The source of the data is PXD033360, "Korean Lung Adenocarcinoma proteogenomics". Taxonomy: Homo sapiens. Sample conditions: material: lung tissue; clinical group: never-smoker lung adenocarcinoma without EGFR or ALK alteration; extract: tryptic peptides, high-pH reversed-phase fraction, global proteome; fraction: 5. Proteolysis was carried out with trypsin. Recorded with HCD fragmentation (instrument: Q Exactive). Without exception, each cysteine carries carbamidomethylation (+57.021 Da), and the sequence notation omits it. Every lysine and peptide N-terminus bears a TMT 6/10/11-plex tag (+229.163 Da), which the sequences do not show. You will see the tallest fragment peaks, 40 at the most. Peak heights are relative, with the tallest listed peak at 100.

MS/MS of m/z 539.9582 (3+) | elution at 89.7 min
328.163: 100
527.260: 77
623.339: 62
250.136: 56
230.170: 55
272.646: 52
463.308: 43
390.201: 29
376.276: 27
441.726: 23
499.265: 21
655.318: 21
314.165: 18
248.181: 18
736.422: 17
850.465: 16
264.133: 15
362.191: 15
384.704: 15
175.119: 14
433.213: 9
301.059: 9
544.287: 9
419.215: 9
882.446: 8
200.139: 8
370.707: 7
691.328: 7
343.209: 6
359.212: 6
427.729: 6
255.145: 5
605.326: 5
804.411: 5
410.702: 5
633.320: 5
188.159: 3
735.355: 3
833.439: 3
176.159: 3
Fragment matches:
  376.276 y1 +K
  463.308 y2 +S
  623.339 y3 +C
  736.422 y4 +I
  850.465 y5 +N
  390.201 b1 +C
  527.260 b2 +H
  264.133 b2(2+)
  655.318 b3 +Q
  328.163 b3(2+)
  384.704 b4(2+) +L
  882.446 b5 +N
  441.726 b5(2+)
  605.326 y3-H2O
  833.439 y5-NH3
  433.213 b5-NH3(2+)
  499.265 a2
  230.170 cleaved tag
Proposed peptide: CHQLNICSK
Assignment confidence: almost certain, 99%
Calculated monoisotopic mass: 1616.8533 Da
Precursor mass error: -0.3 ppm
Matched intensity: 67%
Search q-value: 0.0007
Measured neutral mass: 1616.853 Da
Termini: one end was not made by the enzyme